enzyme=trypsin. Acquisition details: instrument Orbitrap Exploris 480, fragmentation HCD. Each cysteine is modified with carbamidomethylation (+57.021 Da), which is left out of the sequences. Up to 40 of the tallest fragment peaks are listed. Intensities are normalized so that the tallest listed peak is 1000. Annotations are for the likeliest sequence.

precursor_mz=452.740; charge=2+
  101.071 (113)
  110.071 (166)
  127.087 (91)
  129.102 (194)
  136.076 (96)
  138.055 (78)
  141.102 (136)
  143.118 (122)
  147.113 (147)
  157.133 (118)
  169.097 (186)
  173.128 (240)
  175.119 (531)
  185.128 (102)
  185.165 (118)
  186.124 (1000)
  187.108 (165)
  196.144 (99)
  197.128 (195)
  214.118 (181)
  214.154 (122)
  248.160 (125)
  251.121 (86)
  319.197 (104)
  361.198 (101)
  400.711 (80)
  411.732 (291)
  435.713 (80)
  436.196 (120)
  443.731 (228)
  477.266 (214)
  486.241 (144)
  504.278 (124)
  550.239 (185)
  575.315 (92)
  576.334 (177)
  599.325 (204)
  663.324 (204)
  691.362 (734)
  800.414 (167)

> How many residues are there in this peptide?
9 residues.

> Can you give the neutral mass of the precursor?
Evaluating 2 × (m/z − 1.00728) gives 903.465 Da.

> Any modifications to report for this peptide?
No.

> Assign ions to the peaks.
147.113 is y1, 248.160 is y2, 319.197 is y3, 477.266 is y5, 576.334 is y6, 691.362 is y7, 214.118 is b2, 129.102 is y1-H2O, 187.108 is y4-NH3++, 186.124 is a2, 443.731 is prec-H2O++

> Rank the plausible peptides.
NVDVSAATK
ID confidence: 0.99
Next best: n/a

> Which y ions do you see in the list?
y1, y2, y3, y5, y6 and y7.

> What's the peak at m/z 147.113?
The ion at m/z 147.113 is y1, corresponding to the last residue (K), charge 1+.